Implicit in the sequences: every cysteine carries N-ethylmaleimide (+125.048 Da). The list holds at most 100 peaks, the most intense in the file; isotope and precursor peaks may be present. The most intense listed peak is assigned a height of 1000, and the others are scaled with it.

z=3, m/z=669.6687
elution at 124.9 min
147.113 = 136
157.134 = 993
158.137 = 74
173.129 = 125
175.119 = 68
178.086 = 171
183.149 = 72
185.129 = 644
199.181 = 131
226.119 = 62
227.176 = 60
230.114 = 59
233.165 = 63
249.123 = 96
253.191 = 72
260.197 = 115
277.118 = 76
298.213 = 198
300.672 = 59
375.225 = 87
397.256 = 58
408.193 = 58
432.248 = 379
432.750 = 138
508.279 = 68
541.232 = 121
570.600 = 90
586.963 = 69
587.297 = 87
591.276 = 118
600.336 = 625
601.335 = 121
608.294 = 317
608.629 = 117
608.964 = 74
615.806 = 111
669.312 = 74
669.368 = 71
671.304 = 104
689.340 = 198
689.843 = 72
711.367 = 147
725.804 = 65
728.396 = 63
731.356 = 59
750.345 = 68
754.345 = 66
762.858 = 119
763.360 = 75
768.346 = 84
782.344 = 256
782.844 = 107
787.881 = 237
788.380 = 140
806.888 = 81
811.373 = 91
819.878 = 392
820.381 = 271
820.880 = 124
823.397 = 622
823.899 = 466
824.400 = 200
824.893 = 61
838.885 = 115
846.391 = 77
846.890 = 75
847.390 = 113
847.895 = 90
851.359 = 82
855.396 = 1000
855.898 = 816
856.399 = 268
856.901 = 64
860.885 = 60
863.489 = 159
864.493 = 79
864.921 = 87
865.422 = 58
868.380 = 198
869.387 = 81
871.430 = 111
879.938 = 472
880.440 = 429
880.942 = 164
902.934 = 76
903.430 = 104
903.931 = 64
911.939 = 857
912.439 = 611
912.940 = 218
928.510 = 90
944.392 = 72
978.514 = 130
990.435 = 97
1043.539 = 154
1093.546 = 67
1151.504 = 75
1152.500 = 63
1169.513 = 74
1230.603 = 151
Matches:
- ALIANM(+15.99)FHDDFRYHLK | confident
Formula: C92H135N25O24S | Monoisotopic mass: 2005.9833 Da | Precursor mass error: +0.5 ppm | Share of listed intensity explained: 72% | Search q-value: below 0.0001
Fragment ions: 855.396 -> y13^2+, 157.134 -> a2, 911.939 -> y14^2+, 855.898 -> y13^2+ isotope, 185.129 -> b2, 823.397 -> y13-CH4SO^2+, 912.439 -> y14^2+ isotope, 879.938 -> y14-CH4SO^2+, 823.899 -> y13-CH4SO^2+ isotope, 880.440 -> y14-CH4SO^2+ isotope, 819.878 -> y12^2+, 432.248 -> y6^2+, 608.294 -> y14^3+, 820.381 -> y12^2+ isotope, 856.399 -> y13^2+ 2nd isotope, 787.881 -> y12-CH4SO^2+, 912.940 -> y14^2+ 2nd isotope, 824.400 -> y13-CH4SO^2+ 2nd isotope, 298.213 -> b3, 689.340 -> y10^2+, 880.942 -> y14-CH4SO^2+ 2nd isotope, 863.489 -> y6, 1230.603 -> y9, 788.380 -> y12-CH4SO^2+ isotope, 432.750 -> y6^2+ isotope, 147.113 -> y1, 199.181 -> int(LI-CO), 978.514 -> y7, 820.880 -> y12^2+ 2nd isotope, 762.858 -> y11^2+, 608.629 -> y14^3+ isotope, 260.197 -> y2, 847.390 -> y13-H2O^2+ 2nd isotope, 615.806 -> y9^2+, 903.430 -> y14-NH3^2+, 811.373 -> y12-NH3^2+, 847.895 -> y13-H2O^2+ 3rd isotope, 570.600 -> y13^3+, 864.493 -> y6 isotope, 846.391 -> y13-H2O^2+, 902.934 -> y14-H2O^2+, 763.360 -> y11^2+ isotope, 846.890 -> y13-H2O^2+ isotope, 158.137 -> a2 isotope, 608.964 -> y14^3+ 2nd isotope, 689.843 -> y10^2+ isotope, 1093.546 -> y8, 754.345 -> y11-NH3^2+, 856.901 -> y13^2+ 3rd isotope, 903.931 -> y14-NH3^2+ isotope, 227.176 -> int(LI), 397.256 -> y3

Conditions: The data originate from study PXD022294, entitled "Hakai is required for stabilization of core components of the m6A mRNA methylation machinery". The sample comes from Drosophila melanogaster. Recorded for this sample: strain: S2R+; material: cells; genotype: control knockdown (lacZ dsRNA). Digestion: trypsin. Tandem mass spectra were obtained on Q Exactive Plus by means of HCD fragmentation.